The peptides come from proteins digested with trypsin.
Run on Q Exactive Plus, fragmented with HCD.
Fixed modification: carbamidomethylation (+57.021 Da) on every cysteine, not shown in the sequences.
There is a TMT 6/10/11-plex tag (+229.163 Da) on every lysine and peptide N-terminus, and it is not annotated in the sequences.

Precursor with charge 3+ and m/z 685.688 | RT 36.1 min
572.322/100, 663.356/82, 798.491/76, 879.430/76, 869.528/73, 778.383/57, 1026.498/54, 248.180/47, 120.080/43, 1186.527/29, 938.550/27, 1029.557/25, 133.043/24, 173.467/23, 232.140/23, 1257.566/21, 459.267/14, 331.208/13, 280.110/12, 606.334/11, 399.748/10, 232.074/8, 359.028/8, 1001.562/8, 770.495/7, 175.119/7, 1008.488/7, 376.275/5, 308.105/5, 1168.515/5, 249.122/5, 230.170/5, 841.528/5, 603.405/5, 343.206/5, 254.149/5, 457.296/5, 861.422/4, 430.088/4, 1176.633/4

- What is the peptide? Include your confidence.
  LNDLLACFTDGFQVGR - 0.99

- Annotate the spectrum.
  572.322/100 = b3, 663.356/82 = y6, 798.491/76 = b5, 879.430/76 = y8, 869.528/73 = b6, 778.383/57 = y7, 1026.498/54 = y9, 248.180/47 = unassigned, 120.080/43 = imm F, 1186.527/29 = y10, 938.550/27 = unassigned, 1029.557/25 = b7, 133.043/24 = imm C(cam), 173.467/23 = unassigned, 232.140/23 = y2, 1257.566/21 = y11, 459.267/14 = y4, 331.208/13 = y3, 280.110/12 = int CF-CO, 606.334/11 = y5, 399.748/10 = unassigned, 232.074/8 = int AC, 359.028/8 = unassigned, 1001.562/8 = a7, 770.495/7 = a5, 175.119/7 = y1, 1008.488/7 = y9-H2O, 376.275/5 = unassigned, 308.105/5 = int CF, 1168.515/5 = y10-H2O, 249.122/5 = int FT, 230.170/5 = tag ion, 841.528/5 = a6, 603.405/5 = unassigned, 343.206/5 = unassigned, 254.149/5 = unassigned, 457.296/5 = b2, 861.422/4 = y8-H2O, 430.088/4 = unassigned, 1176.633/4 = b8

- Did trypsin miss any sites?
  None were missed.